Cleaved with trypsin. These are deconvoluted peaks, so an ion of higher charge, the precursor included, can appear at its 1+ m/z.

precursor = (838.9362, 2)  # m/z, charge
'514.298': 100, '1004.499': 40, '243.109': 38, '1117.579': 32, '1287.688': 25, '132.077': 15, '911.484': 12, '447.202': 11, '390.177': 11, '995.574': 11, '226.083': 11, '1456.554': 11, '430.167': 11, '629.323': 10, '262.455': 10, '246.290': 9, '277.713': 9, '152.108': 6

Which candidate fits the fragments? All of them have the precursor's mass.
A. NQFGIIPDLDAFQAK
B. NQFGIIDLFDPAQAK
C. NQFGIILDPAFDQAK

B fits best. b and y ions matched in the spectrum: 6 for A, 8 for B and 6 for C.

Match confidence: almost certain, 99%
Interpreted peaks:
b2-NH3 226.083
b2 243.109
b3 390.177
b4-NH3 430.167
b4 447.202
y5 514.298
y6 629.323
y9 1004.499
y10 1117.579
y12 1287.688